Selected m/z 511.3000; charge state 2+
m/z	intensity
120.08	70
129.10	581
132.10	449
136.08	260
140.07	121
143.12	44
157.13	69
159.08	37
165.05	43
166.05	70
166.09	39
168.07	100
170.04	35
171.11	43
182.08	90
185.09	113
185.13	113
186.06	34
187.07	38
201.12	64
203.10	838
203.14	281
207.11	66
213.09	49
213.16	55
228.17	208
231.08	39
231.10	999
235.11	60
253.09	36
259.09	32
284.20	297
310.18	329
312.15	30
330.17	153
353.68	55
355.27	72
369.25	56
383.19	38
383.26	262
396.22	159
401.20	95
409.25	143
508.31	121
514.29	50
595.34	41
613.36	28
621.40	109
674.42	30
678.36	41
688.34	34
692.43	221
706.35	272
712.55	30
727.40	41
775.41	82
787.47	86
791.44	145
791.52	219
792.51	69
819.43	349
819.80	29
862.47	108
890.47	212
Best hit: TEVAIVVKY, 0.99
Molecular formula: C48H80N10O14; Mass error: -0.1 ppm; Species: Homo sapiens; Observed mass: 1020.585 Da
Annotation:
136.08  immonium Y
182.08  y1
203.10  a2
213.09  b2-H2O
231.10  b2
284.20  internal-VAI
310.18  y2
312.15  b3-H2O
330.17  b3
383.19  b4-H2O
383.26  internal-VAIV
401.20  b4
409.25  y3
508.31  y4
514.29  b5
595.34  b6-H2O
613.36  b6
621.40  y5
692.43  y6

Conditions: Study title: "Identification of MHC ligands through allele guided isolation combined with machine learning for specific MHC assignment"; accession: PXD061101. Material from Homo sapiens was analysed. W6/32 immunoprecipitation of MHC class I from CHAPS lysates, TFA elution, split onto C18 Sep-Pak with 5/20/35/50% ACN or sequential elution, C18 desalting; nanoLC (EASY-nLC 1200, C18-AQ, 44 min) on Orbitrap Exploris 480 / Q Exactive, DDA. Sample details: strain: LP-1; material: cell line MHC class I immunopeptides; extract: 50% acetonitrile C18 elution. Measurement was carried out with no protease digestion. Fragment ions were generated by HCD.